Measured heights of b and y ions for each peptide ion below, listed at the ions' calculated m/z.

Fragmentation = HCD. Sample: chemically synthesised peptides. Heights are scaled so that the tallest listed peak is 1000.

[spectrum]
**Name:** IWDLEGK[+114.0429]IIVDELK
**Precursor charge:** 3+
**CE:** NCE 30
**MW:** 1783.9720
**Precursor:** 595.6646
  147.1128	240 = y1
  260.1969	260 = y2
  300.1707	400 = b2
  358.7131	40 = y6^2
  389.2395	90 = y3
  415.1976	350 = b3
  504.2664	330 = y4
  528.2817	50 = b4
  564.8348	190 = y9^2
  591.8295	60 = b9^2
  603.3348	760 = y5
  629.3561	100 = y10^2
  657.3243	220 = b5
  685.8981	130 = y11^2
  716.4189	1000 = y6
  743.4116	520 = y12^2
  829.5029	660 = y7
  836.4512	480 = y13^2
  956.4836	210 = b7
  1069.5676	110 = b8
  1128.6624	250 = y9
  1257.7048	80 = y10

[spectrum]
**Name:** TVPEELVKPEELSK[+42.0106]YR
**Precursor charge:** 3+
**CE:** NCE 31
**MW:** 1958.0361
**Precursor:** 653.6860
  175.1190	42 = y1
  201.1234	183 = b2
  338.1823	42 = y2
  508.2878	56 = y3
  532.2745	211 = y8^2
  595.3198	211 = y4
  596.3220	282 = y9^2
  645.8563	70 = y10^2
  702.3983	141 = y11^2
  708.4039	127 = y5
  766.9196	634 = y12^2
  831.4409	507 = y13^2
  837.4465	127 = y6
  879.9673	831 = y14^2
  896.5088	42 = b8
  966.4891	70 = y7
  1063.5419	1000 = y8
  1191.6368	197 = y9
  1290.7052	70 = y10

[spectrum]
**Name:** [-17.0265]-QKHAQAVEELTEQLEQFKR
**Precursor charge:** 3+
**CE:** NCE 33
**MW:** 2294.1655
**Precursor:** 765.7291
  175.1190	930 = y1
  240.1343	120 = b2
  288.6481	10 = b5^2
  289.6741	40 = y4^2
  303.2139	300 = y2
  324.1666	30 = b6^2
  373.7008	100 = b7^2
  377.1932	140 = b3
  410.7374	150 = y6^2
  438.2221	160 = b8^2
  448.2303	380 = b4
  450.2823	430 = y3
  474.7667	100 = y7^2
  502.7434	440 = b9^2
  539.2880	130 = y8^2
  559.2855	230 = b10^2
  576.2889	330 = b5
  578.3409	620 = y4
  589.8118	190 = y9^2
  609.8093	110 = b11^2
  646.3539	80 = y10^2
  647.3260	350 = b6
  674.3306	70 = b12^2
  707.3835	1000 = y5
  710.8752	30 = y11^2
  738.3599	60 = b13^2
  746.3944	390 = b7
  775.3965	50 = y12^2
  794.9019	10 = b14^2
  820.4676	790 = y6
  824.9307	40 = y13^2
  859.4232	40 = b15^2
  860.4492	70 = y14^2
  875.4370	250 = b8
  924.4785	40 = y15^2
  948.5261	580 = y7
  959.9971	40 = y16^2
  1004.4796	460 = b9
  1028.5265	30 = y17^2
  1077.5687	480 = y8
  1117.5636	190 = b10
  1178.6165	540 = y9
  1218.6113	70 = b11
  1291.7004	130 = y10
  1347.6539	60 = b12
  1420.7430	60 = y11
  1475.7125	20 = b13
  1549.7856	40 = y12
  1648.8541	10 = y13

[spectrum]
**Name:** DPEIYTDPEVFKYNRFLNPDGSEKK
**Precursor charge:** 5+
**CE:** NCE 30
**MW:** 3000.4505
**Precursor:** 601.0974
  138.1075	20 = y2^2
  147.1128	220 = y1
  213.0870	300 = b2
  274.6556	160 = y5^2
  275.2078	140 = y2
  342.1296	1000 = b3
  380.6954	190 = y7^2
  404.2504	20 = y3
  455.2137	260 = b4
  491.2824	40 = y4
  548.3038	310 = y5
  565.9653	50 = y14^3
  567.7931	20 = y10^2
  614.9881	60 = y15^3
  618.2770	110 = b5
  648.0109	100 = y16^3
  663.3308	80 = y6
  691.0251	70 = y17^3
  719.3246	70 = b6
  723.3760	870 = y18^3
  748.0320	30 = b18^3
  760.3835	80 = y7
  761.7183	300 = y19^3
  784.3968	140 = y13^2
  795.4009	390 = y20^3
  834.3516	60 = b7
  848.4443	70 = y14^2
  849.7553	190 = y21^3
  921.9785	80 = y15^2
  971.5127	70 = y16^2
  1084.5604	70 = y18^2

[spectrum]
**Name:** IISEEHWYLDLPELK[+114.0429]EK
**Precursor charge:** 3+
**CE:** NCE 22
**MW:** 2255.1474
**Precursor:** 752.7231
  147.1128	40 = y1
  227.1754	290 = b2
  276.1554	10 = y2
  314.2074	60 = b3
  429.2400	780 = y6^2
  485.7820	130 = y7^2
  518.2933	60 = y3
  529.7507	40 = b8^2
  543.2955	30 = y8^2
  572.2926	30 = b5
  586.2928	30 = b9^2
  599.8375	20 = y9^2
  631.3774	70 = y4
  643.8062	460 = b10^2
  681.3692	20 = y10^2
  700.3483	150 = b11^2
  709.3515	30 = b6
  748.8746	30 = b12^2
  760.4199	80 = y5
  813.3959	30 = b13^2
  842.9383	20 = y12^2
  857.4727	1000 = y6
  895.4308	20 = b7
  970.5568	50 = y7
  971.9809	20 = y14^2
  1015.4969	800 = y15^2
  1058.4941	90 = b8
  1072.0389	110 = y16^2
  1085.5837	100 = y8
  1171.5782	50 = b9
  1198.6677	30 = y9
  1286.6052	400 = b10
  1399.6892	230 = b11

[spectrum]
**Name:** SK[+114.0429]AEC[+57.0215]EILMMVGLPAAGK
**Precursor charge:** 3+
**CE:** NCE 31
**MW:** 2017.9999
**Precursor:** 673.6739
  147.1128	60 = y1
  204.1343	60 = y2
  275.1714	100 = y3
  330.1772	30 = b2
  346.2085	30 = y4
  401.2143	60 = b3
  410.1687	70 = b6^2
  422.2415	20 = y9^2
  443.2613	810 = y5
  466.7108	110 = b7^2
  523.2527	210 = b8^2
  530.2569	70 = b4
  556.3453	170 = y6
  588.7730	100 = b9^2
  613.3668	1000 = y7
  690.2875	60 = b5
  712.4352	600 = y8
  819.3301	370 = b6
  843.4757	430 = y9
  932.4142	480 = b7
  974.5162	250 = y10
  1045.4983	370 = b8
  1087.6002	110 = y11
  1176.5387	220 = b9
  1307.5792	70 = b10

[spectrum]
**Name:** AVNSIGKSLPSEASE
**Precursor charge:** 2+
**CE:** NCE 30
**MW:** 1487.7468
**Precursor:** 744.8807
  148.0604	380 = y1
  171.1128	270 = b2
  235.0925	1000 = y2
  285.1557	230 = b3
  306.1296	160 = y3
  372.1878	340 = b4
  435.1722	50 = y4
  484.2822	20 = b10^2
  485.2718	130 = b5
  542.2933	40 = b6
  592.3195	60 = b12^2
  619.2570	910 = y6
  627.8381	40 = b13^2
  670.3882	50 = b7
  732.3410	60 = y7
  757.4203	130 = b8
  819.3730	20 = y8
  870.5043	460 = b9
  947.4680	50 = y9
  1004.4895	440 = y10
  1054.5891	70 = b11
  1117.5735	110 = y11
  1183.6317	130 = b12
  1204.6056	80 = y12
  1254.6688	120 = b13
  1318.6486	80 = y13